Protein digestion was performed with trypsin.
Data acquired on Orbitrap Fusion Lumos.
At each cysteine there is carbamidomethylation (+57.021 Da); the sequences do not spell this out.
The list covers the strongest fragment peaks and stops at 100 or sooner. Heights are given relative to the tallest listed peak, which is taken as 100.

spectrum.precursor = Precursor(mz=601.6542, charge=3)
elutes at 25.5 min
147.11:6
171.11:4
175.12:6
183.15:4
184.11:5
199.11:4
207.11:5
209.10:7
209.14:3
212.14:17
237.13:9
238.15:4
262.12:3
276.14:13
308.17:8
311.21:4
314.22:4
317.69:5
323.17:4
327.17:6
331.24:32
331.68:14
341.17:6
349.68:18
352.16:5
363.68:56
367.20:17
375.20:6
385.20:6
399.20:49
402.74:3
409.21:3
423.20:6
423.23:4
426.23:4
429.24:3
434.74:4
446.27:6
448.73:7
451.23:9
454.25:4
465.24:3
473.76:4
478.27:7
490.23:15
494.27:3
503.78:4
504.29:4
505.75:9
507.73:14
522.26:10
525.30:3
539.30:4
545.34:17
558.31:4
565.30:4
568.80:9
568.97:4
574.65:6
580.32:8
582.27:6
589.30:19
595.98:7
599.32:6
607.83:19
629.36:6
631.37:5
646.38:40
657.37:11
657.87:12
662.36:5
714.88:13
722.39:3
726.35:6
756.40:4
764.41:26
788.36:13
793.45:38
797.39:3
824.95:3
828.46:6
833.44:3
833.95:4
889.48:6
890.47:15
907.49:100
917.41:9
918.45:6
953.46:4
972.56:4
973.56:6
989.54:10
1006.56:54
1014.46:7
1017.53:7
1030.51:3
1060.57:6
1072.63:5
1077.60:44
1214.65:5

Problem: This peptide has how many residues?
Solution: Residue count: 15.

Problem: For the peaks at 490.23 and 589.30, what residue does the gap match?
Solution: The peaks are 99.07 apart, matching valine (V) with residue mass 99.07.

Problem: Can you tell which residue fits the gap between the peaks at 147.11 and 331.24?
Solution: The gap is 184.13, which matches arginine (R) with dimethylation, residue mass 184.13.

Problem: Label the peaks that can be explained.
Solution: 147.11: y1 +K, 331.24: y2 +R[+28.0313], 446.27: y3 +D, 545.34: y4 +V, 646.38: y5 +T, 793.45: y6 +F, 907.49: y7 +N, 454.25: y7^2, 1006.56: y8 +V, 503.78: y8^2, 1077.60: y9 +A, 539.30: y9^2, 1214.65: y10 +H, 607.83: y10^2, 657.37: y11^2 +V, 714.88: y12^2 +D, 764.41: y13^2 +V, 828.46: y14^2 +K, 276.14: b2 +M[+15.9949]K, 375.20: b3 +V, 490.23: b4 +D, 589.30: b5 +V, 726.35: b6 +H, 363.68: b6^2, 797.39: b7 +A, 399.20: b7^2, 448.73: b8^2 +V, 505.75: b9^2 +N, 314.22: y2-17, 429.24: y3-17, 629.36: y5-17, 889.48: y7-18, 890.47: y7-17, 989.54: y8-17, 1060.57: y9-17, 599.32: y10-17^2, 212.14: b2-64, 311.21: b3-64, 426.23: b4-64, 525.30: b5-64, 662.36: b6-64, 580.32: prec-64^3, 595.98: prec-17^3, 171.11: AV internal, 209.10: HA internal, 209.14: VH-28 internal, 237.13: VH internal, 262.12: NF internal, 308.17: VHA internal, 352.16: DVH internal, 423.20: DVHA internal, 451.23: VDVH internal, 657.87: y11^2 13C

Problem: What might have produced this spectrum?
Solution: M[+15.9949]KVDVHAVNFTVDR[+28.0313]K (90%)

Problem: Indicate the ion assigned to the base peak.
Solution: The ion observed at m/z 907.49 is y7. It represents the last 7 residues (NFTVDRK), charge 1+.